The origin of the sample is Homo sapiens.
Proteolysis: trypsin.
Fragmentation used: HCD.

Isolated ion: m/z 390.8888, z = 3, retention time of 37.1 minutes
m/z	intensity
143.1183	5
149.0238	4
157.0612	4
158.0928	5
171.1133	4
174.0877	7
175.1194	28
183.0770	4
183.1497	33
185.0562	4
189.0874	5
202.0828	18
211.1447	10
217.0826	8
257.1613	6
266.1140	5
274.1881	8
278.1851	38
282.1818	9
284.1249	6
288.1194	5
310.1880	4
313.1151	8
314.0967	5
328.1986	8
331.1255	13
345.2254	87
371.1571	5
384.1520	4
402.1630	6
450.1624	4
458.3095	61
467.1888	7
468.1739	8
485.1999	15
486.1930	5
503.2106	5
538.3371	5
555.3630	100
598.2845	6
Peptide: NSEATLPIAVR (99%)
Modified residues: none | Monoisotopic mass: 1169.6404 Da | Mass error: +3.5 ppm | Share of listed intensity explained: 90% | Cleavages seen: 9 of 10 | Protein match: Cobalamin binding intrinsic factor (CBLIF, P27352) | Taxon: Homo sapiens | Observed mass: 1169.645 Da
Identified fragments: 143.1183 int(AV-CO), 158.0928 y1-NH3, 171.1133 int(AV), 174.0877 a2, 175.1194 y1, 183.1497 int(LP-CO), 185.0562 b2-NH3, 189.0874 int(SE-CO), 202.0828 b2, 211.1447 int(LP), 217.0826 int(SE), 257.1613 y2-NH3, 274.1881 y2, 278.1851 y5²⁺, 282.1818 int(PIA), 288.1194 int(SEA), 313.1151 b3-H2O, 314.0967 b3-NH3, 328.1986 y3-NH3, 331.1255 b3, 345.2254 y3, 384.1520 b4-H2O, 402.1630 b4, 458.3095 y4, 485.1999 b5-H2O, 503.2106 b5, 538.3371 y5-NH3, 555.3630 y5, 598.2845 b6-H2O